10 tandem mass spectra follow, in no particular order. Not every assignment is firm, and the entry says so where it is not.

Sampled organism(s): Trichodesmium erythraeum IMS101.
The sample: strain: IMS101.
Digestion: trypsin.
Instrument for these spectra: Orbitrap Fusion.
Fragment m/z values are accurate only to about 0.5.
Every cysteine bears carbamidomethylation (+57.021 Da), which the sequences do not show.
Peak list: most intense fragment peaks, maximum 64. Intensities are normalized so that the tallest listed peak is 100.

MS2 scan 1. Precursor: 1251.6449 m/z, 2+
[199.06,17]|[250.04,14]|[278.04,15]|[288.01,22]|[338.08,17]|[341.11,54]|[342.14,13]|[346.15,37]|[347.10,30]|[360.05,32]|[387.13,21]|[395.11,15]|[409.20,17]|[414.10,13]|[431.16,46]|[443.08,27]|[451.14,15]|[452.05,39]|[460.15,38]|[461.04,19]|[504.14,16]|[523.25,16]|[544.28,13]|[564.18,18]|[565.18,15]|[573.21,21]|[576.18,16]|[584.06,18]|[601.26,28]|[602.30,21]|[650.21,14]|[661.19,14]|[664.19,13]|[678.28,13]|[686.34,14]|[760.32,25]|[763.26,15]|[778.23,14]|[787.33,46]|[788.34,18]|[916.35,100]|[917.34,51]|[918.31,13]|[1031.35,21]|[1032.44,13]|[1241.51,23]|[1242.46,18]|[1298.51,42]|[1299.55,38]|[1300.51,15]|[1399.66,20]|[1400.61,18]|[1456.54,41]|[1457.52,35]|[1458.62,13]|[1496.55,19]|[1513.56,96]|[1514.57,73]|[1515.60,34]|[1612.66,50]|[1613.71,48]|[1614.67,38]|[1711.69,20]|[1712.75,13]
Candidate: no reliable match

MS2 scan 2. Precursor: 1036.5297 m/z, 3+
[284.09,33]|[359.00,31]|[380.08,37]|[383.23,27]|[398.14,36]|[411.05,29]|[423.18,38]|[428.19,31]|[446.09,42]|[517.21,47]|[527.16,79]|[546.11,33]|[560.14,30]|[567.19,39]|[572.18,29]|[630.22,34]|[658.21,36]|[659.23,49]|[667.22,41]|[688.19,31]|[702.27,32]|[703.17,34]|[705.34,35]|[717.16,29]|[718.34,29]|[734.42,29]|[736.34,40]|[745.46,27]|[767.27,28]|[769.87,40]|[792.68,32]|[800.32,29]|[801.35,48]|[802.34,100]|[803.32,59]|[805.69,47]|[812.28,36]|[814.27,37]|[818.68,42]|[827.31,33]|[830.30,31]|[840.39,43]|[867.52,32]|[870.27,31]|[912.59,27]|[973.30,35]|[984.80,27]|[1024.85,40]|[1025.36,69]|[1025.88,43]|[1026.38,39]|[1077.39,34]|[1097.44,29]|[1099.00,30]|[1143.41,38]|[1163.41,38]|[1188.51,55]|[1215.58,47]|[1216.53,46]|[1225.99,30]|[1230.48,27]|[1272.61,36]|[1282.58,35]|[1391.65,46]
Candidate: FPNSVIIASEPLFADDWQKFPEQSITK - 90%
Modifications: none; Molecular formula: C145H215N33O43; Mass error: +0.7 ppm; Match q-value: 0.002
Annotated peaks: y6 705.34, y7 802.34, y9 1077.39, y11 1391.65, y17²⁺ 1025.36, y21²⁺ 1225.99, y22²⁺ 1282.58, b3 359.00, b4 446.09, b6 658.21, b15²⁺ 801.35, y7 M+1 803.32

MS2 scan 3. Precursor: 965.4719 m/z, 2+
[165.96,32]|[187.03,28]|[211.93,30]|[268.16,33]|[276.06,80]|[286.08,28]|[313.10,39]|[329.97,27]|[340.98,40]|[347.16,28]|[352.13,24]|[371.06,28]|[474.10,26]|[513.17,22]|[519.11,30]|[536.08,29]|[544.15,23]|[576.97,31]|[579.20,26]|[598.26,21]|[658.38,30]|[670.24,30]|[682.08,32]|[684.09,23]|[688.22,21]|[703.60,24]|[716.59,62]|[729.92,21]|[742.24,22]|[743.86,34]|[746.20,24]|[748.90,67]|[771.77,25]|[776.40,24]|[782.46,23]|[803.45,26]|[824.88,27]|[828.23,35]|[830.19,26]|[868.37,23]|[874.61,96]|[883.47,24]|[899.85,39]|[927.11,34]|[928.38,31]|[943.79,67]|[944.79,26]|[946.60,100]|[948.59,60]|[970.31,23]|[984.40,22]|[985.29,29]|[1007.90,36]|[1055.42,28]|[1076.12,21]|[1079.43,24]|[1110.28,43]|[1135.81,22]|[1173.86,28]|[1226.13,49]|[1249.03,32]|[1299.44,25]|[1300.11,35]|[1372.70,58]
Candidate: no peptide assigned

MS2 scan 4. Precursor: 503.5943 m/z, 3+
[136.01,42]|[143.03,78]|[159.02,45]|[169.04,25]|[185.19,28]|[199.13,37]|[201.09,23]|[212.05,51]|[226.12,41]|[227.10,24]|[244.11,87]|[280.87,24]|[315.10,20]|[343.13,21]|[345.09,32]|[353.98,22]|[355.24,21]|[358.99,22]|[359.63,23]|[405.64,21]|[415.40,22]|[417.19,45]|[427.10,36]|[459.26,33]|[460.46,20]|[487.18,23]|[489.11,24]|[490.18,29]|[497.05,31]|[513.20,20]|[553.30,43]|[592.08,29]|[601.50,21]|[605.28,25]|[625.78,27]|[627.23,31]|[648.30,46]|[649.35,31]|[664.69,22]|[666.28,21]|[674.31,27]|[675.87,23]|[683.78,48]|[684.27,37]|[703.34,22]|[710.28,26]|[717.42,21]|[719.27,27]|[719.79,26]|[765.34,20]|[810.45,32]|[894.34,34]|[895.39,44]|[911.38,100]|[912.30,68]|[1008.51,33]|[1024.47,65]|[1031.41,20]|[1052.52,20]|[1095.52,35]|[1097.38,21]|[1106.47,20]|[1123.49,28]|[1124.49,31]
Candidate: unassigned

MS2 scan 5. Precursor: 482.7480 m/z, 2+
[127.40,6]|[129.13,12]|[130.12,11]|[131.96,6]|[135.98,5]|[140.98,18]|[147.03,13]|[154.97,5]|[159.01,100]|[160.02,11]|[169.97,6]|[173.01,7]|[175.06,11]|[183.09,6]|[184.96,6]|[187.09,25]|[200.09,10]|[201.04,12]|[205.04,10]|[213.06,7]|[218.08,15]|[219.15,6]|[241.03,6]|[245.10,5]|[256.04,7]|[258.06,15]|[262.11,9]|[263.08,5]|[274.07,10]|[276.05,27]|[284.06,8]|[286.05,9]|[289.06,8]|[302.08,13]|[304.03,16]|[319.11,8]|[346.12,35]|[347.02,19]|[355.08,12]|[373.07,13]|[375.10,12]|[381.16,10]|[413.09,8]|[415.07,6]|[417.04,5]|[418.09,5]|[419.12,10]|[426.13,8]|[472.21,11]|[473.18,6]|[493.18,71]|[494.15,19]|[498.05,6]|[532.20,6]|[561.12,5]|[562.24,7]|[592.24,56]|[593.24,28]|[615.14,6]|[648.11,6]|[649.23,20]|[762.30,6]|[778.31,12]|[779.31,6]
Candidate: ASVNLM[+15.9949]ASR - 75%
Annotated peaks: y1 175.06, y2 262.11, b2 159.01, b3 258.06, y2-NH3 245.10, b2-H2O 140.98, b4-NH3 355.08, b6-NH3 615.14, a8 762.30

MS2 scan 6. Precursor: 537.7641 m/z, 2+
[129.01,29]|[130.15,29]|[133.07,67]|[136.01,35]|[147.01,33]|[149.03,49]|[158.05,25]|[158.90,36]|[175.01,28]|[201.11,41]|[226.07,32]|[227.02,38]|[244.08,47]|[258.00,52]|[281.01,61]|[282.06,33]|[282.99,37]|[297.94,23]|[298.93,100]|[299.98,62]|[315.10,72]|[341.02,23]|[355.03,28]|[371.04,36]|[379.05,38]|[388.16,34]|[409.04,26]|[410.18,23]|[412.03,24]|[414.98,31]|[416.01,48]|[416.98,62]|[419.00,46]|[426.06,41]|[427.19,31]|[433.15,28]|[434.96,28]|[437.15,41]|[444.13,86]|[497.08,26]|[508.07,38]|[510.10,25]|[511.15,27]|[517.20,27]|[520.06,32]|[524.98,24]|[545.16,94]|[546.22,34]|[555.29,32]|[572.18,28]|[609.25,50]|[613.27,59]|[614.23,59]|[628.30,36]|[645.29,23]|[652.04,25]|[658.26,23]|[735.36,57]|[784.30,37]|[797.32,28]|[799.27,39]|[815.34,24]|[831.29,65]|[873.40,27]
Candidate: DQWQELQK - 90%
Modifications: none; Molecular formula: C47H71N13O16; Mass error: -0.5 ppm; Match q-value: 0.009
Annotated peaks: y1 147.01, y3 388.16, y4 517.20, y5 645.29, y6 831.29, b2 244.08, y1-H2O 129.01, y1-NH3 130.15, b2-H2O 226.07, b3-H2O 412.03, imm(W) 158.90

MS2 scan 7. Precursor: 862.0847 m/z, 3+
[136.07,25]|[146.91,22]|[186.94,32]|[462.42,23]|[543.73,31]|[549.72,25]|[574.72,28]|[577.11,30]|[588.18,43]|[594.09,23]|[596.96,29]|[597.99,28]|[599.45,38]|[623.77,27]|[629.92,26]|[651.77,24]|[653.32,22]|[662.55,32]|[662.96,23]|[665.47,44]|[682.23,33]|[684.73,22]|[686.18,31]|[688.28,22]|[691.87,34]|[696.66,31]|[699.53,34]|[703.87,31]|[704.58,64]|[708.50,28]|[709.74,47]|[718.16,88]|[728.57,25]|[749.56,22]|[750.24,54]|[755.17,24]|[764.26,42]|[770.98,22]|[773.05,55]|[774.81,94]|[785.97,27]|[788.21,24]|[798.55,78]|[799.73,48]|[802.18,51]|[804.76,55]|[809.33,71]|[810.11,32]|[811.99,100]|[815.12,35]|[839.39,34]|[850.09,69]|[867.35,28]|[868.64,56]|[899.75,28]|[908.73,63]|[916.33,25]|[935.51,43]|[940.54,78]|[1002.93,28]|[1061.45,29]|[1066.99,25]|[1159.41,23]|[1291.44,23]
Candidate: unassigned

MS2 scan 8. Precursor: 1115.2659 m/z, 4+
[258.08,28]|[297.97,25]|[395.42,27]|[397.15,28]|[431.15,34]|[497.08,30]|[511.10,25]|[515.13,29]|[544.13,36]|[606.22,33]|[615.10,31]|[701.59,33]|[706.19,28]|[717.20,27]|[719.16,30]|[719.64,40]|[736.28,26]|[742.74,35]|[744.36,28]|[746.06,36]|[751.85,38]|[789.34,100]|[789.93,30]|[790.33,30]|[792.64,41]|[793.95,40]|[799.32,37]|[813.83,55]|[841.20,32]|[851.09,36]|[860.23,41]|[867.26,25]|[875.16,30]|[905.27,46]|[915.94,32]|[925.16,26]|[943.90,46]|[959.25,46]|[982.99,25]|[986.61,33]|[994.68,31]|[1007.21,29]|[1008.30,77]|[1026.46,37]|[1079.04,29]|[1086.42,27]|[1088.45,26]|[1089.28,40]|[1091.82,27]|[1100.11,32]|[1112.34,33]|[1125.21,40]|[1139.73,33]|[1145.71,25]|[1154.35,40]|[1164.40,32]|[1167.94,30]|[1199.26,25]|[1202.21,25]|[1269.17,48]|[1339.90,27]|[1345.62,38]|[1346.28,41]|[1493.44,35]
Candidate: no confident match

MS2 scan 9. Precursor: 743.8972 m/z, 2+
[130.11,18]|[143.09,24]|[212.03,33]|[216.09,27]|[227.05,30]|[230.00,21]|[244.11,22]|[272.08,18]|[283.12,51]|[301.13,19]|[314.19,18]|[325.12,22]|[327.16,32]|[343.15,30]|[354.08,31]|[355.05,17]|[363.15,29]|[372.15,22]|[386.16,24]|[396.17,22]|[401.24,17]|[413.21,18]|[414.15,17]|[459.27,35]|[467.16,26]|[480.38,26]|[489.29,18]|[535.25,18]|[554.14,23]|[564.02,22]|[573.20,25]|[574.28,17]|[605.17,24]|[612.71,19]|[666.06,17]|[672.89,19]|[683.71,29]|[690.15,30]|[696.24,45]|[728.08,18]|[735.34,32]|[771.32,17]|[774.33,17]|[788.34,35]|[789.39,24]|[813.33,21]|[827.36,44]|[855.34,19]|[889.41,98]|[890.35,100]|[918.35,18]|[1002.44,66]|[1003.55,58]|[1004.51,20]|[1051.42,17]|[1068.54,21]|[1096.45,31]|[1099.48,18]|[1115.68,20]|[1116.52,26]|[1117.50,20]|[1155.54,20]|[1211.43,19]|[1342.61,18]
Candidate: no confident match

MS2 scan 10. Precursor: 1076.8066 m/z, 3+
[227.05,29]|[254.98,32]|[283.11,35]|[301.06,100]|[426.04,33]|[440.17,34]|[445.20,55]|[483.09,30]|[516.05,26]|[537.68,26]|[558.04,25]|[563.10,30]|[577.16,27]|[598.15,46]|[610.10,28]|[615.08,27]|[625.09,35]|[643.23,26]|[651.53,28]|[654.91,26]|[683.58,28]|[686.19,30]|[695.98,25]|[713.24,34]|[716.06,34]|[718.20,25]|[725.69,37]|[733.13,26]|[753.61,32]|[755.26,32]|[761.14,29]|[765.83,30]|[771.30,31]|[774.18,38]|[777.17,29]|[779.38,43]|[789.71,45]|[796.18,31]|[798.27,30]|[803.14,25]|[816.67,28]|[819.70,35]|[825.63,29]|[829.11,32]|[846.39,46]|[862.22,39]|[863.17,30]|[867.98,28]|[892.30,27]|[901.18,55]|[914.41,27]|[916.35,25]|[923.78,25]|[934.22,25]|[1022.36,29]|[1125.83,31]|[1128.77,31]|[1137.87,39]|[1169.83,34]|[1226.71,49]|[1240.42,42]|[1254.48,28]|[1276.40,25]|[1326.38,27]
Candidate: unidentified